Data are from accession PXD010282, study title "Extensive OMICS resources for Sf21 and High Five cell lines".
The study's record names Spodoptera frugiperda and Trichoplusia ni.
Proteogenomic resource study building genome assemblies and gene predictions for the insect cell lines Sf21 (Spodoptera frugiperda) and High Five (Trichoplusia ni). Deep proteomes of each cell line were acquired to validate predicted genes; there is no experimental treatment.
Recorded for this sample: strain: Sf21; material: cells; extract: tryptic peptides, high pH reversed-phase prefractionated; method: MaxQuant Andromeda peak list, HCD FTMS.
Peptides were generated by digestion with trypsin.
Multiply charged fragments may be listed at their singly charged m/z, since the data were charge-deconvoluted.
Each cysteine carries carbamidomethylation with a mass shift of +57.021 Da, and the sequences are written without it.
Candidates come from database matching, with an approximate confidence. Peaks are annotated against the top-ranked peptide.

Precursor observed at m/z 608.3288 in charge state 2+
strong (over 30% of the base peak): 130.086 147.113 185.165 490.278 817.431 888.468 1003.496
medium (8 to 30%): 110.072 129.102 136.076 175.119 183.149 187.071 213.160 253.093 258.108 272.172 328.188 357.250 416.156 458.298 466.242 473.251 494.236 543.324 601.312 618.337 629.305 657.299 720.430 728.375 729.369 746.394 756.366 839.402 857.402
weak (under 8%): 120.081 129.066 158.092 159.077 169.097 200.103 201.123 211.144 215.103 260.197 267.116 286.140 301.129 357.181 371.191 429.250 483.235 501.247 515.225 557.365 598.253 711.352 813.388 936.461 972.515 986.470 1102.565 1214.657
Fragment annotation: y9 = 1003.496 | a2 = 185.165 | y4 = 490.278 | y8 = 888.468 | y7 = 817.431 | y6 = 746.394 | y1 = 175.119 | b2 = 213.160 | b3 = 328.188 | y5 = 618.337 | y4-NH3 = 473.251 | int(DAA) = 258.108 | y6-NH3 = 729.369 | int(DA) = 187.071 | y5-NH3 = 601.312 | imm F = 120.081 | int(VDA) = 286.140 | y10 = 1102.565 | y9-NH3 = 986.470 | int(AQ) = 200.103 | int(DA-CO) = 159.077 | int(VD) = 215.103 | int(PA) = 169.097 | y1-NH3 = 158.092
Sequence: LVDAAQQPAFR 0.99
Mods: none; Formula: C54H86N16O16; Precursor error: +1.9 ppm; Explained intensity: 55%; Backbone bonds with an ion: 8 of 10; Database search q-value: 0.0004